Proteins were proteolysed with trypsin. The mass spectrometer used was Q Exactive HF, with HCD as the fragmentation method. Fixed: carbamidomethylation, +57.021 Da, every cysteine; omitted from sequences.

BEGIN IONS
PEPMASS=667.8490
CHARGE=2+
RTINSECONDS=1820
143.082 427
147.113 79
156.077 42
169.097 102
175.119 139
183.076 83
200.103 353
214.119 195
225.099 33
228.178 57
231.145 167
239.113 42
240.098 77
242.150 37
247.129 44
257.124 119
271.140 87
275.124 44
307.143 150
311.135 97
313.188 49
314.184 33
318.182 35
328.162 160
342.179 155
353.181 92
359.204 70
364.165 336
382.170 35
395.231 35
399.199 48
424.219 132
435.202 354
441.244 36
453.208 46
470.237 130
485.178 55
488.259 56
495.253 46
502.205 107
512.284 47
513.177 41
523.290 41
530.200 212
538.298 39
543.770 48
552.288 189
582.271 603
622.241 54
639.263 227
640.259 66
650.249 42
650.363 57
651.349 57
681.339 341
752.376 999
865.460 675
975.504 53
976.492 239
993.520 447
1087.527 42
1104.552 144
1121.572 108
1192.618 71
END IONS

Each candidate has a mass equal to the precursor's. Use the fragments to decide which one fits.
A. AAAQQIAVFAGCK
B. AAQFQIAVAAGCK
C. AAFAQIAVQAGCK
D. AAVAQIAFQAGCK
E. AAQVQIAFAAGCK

Candidate A: AAAQQIAVFAGCK. Matched b and y ions per candidate: 15 for A, 7 for B, 6 for C, 9 for D and 7 for E.

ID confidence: 99%
Peak assignments: b2 143.082 | y1 147.113 | int(AQ) 200.103 | b3 214.119 | int(QI) 242.150 | int(QQ) 257.124 | int(AAQ) 271.140 | y2 307.143 | int(QIA) 313.188 | a4 314.184 | int(AVF) 318.182 | int(AQQ) 328.162 | b4 342.179 | y3 364.165 | int(AAQQ) 399.199 | y4 435.202 | int(AQQI) 441.244 | b5-NH3 453.208 | b5 470.237 | y5 582.271 | y6 681.339 | y7 752.376 | y8 865.460 | y9-NH3 976.492 | y9 993.520 | y10-NH3 1104.552 | y10 1121.572 | y11 1192.618